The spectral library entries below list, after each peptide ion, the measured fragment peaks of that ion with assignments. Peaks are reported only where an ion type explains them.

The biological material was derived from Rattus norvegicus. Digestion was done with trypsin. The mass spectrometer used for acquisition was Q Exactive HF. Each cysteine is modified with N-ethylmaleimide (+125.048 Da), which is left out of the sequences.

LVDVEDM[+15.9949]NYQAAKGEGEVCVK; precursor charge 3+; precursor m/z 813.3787
<peaks>
x:185.164 y:100 ann:a2
x:187.107 y:24 ann:int VD-CO
x:213.159 y:35 ann:b2
x:215.102 y:13 ann:int VD
x:246.181 y:8 ann:y2
x:262.085 y:7 ann:int M[+15.9949]N
x:328.186 y:44 ann:b3
x:474.236 y:16 ann:y3
x:573.307 y:10 ann:y4
x:759.367 y:13 ann:y6
x:884.401 y:7 ann:y15^2
x:888.417 y:6 ann:y7
x:909.914 y:10 ann:y16-CH4SO^2
x:941.916 y:10 ann:y16^2
x:945.432 y:32 ann:y8
x:974.440 y:11 ann:b18-NH3^2
x:997.930 y:8 ann:y17-NH3^2
x:1006.433 y:14 ann:y17^2
x:1055.964 y:7 ann:y18^2
x:1056.485 y:7 ann:y9-NH3
x:1073.519 y:17 ann:y9
x:1081.487 y:16 ann:y19-CH4SO^2
x:1113.494 y:15 ann:y19^2
x:1144.568 y:15 ann:y10
x:1215.603 y:16 ann:y11
x:1325.658 y:6 ann:y12-H2O
x:1326.643 y:10 ann:y12-NH3
x:1343.650 y:8 ann:y12
</peaks>
Conf.: high

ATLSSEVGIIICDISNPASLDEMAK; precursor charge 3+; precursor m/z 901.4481
<peaks>
x:199.180 y:21 ann:int II-CO
x:201.122 y:30 ann:y2-NH3
x:215.138 y:10 ann:int TL
x:218.149 y:14 ann:y2
x:227.174 y:22 ann:int II
x:268.164 y:20 ann:b3-H2O
x:284.196 y:17 ann:int GII
x:298.139 y:14 ann:int SEV-H2O
x:316.151 y:10 ann:int SEV
x:344.089 y:15 ann:int CD
x:457.172 y:20 ann:int ICD
x:478.230 y:13 ann:y4
x:481.235 y:31 ann:y9^2
x:484.242 y:12 ann:int PASLD
x:570.259 y:10 ann:int IICD
x:593.260 y:13 ann:y5
x:670.335 y:17 ann:b7-H2O
x:706.345 y:13 ann:y6
x:745.363 y:15 ann:b8
x:793.375 y:28 ann:y7
x:840.431 y:17 ann:b9-H2O
x:858.449 y:18 ann:b9
x:864.413 y:15 ann:y8
x:953.529 y:12 ann:b10-H2O
x:961.463 y:100 ann:y9
x:971.527 y:11 ann:b10
x:1075.497 y:21 ann:y10
x:1162.537 y:34 ann:y11
</peaks>
Conf.: high

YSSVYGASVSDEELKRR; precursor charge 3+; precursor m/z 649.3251
<peaks>
x:136.075 y:68 ann:immonium Y
x:175.119 y:26 ann:y1
x:223.107 y:26 ann:a2
x:233.091 y:14 ann:b2-H2O
x:251.102 y:13 ann:b2
x:320.123 y:26 ann:b3-H2O
x:391.199 y:5 ann:int VYGA
x:415.745 y:10 ann:y6^2
x:609.823 y:10 ann:y10^2
x:645.344 y:11 ann:y11^2
x:665.345 y:11 ann:y12-NH3^2
x:673.853 y:61 ann:y12^2
x:746.876 y:7 ann:y13-NH3^2
x:755.384 y:100 ann:y13^2
x:804.919 y:18 ann:y14^2
x:830.481 y:7 ann:y6
x:848.435 y:56 ann:y15^2
x:891.951 y:32 ann:y16^2
x:1015.522 y:6 ann:y8-NH3
</peaks>
Conf.: high

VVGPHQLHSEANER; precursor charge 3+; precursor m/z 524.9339
<peaks>
x:110.071 y:66 ann:immonium H
x:171.149 y:100 ann:a2
x:175.119 y:32 ann:y1
x:199.143 y:21 ann:b2
x:225.097 y:16 ann:int HS
x:235.118 y:12 ann:int PH
x:292.139 y:16 ann:int GPH
x:420.196 y:15 ann:int GPHQ
x:439.879 y:14 ann:y11^3
x:458.887 y:20 ann:y12^3
x:489.241 y:20 ann:y4
x:491.909 y:13 ann:y13^3
x:610.790 y:48 ann:y10^2
x:659.318 y:14 ann:y11^2
x:679.315 y:14 ann:y12-NH3^2
x:687.826 y:52 ann:y12^2
x:705.315 y:50 ann:y6
x:737.362 y:14 ann:y13^2
x:842.373 y:36 ann:y7
x:955.465 y:30 ann:y8
x:1083.516 y:23 ann:y9
</peaks>
Conf.: high

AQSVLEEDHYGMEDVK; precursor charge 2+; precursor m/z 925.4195
<peaks>
x:129.102 y:56 ann:y1-H2O
x:130.086 y:28 ann:y1-NH3
x:147.113 y:56 ann:y1
x:183.076 y:38 ann:b2-NH3
x:200.102 y:100 ann:b2
x:246.181 y:62 ann:y2
x:269.123 y:60 ann:b3-H2O
x:287.134 y:51 ann:b3
x:368.192 y:61 ann:b4-H2O
x:386.205 y:18 ann:b4
x:678.312 y:35 ann:y6
x:732.821 y:20 ann:y12^2
x:825.867 y:26 ann:y14^2
x:841.380 y:29 ann:y7
x:978.427 y:33 ann:y8
x:1093.468 y:30 ann:y9
x:1172.507 y:16 ann:b10
x:1222.529 y:30 ann:y10
x:1333.543 y:16 ann:y11-H2O
x:1351.555 y:57 ann:y11
x:1464.629 y:72 ann:y12
x:1563.727 y:17 ann:y13
x:1650.732 y:33 ann:y14
</peaks>
Conf.: high

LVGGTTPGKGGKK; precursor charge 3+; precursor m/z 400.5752
<peaks>
x:84.081 y:58 ann:immonium K-NH3
x:86.097 y:88 ann:immonium L/I
x:129.102 y:92 ann:y1-H2O
x:130.087 y:25 ann:y1-NH3
x:147.113 y:31 ann:y1
x:157.097 y:8 ann:int VG
x:185.165 y:100 ann:a2
x:198.087 y:13 ann:int GGT-H2O
x:213.160 y:16 ann:b2
x:216.098 y:16 ann:int GGT
x:283.177 y:10 ann:int PGK
x:336.214 y:23 ann:y7^2
x:386.738 y:11 ann:y8^2
x:389.253 y:9 ann:y4
x:463.263 y:5 ann:b11^2
x:465.773 y:5 ann:y10^2
x:485.279 y:14 ann:y11-H2O^2
x:494.284 y:33 ann:y11^2
x:525.315 y:20 ann:int PGKGGK
x:543.814 y:6 ann:y12^2
x:574.367 y:8 ann:y6
x:671.421 y:76 ann:y7
x:772.466 y:8 ann:y8
</peaks>
Conf.: high